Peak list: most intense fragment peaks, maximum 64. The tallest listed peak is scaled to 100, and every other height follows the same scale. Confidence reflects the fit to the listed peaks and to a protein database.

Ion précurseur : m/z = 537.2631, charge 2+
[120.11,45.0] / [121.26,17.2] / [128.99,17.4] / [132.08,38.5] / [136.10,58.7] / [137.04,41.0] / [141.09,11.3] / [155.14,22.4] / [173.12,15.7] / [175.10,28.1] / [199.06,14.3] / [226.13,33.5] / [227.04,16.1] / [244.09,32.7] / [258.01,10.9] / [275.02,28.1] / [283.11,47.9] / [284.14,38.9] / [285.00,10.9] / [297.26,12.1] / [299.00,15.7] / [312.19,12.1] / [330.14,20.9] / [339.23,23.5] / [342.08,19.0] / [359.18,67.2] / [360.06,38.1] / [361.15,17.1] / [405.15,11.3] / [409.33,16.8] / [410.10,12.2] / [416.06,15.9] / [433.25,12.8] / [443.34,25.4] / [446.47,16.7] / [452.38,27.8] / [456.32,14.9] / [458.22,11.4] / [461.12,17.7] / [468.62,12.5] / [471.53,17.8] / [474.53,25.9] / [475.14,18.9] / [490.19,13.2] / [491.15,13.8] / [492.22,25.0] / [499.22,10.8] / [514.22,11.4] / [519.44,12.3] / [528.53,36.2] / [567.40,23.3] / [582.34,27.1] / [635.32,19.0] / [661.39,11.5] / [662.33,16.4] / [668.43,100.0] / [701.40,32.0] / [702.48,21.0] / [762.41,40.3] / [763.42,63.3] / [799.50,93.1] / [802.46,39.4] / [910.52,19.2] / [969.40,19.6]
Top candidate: NC[+57.0215]MTDLLAK[+8.0142]
Assignment confidence: 0.99
Other possibilities: nothing close
Mods: carbamidomethylation on C2 and a heavy SILAC label on K9
Formula: C37[13C]6H76N10[15N]2O15S2
Matched intensity: 25%
Bonds covered: 7 of 8
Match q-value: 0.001
Protein: Receptor expression-enhancing protein 5 (REEP5, Q00765)
Residues: 17-25
Species: Homo sapiens
Precursor neutral mass: 1072.512 Da
Order not fixed by the main ion series: N1-C2
Labelled peaks: 668.43 -> y6; 799.50 -> y7; 528.53 -> p-18^2; 226.13 -> y2; 275.02 -> b2; 452.38 -> y4; 339.23 -> y3; 567.40 -> y5; 155.14 -> y1; 490.19 -> b4-17; 258.01 -> b2-17

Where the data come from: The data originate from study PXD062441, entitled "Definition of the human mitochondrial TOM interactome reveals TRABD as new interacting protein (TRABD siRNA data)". The origin of the sample is Homo sapiens. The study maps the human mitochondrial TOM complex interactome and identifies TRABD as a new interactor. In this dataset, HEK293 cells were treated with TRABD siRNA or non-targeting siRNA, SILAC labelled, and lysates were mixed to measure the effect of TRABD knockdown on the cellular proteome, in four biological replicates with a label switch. Enzyme: trypsin. The measurements used Orbitrap Ascend as the mass spectrometer and HCD for fragmentation. Low-resolution MS/MS; allow 0.5 m/z on fragment masses.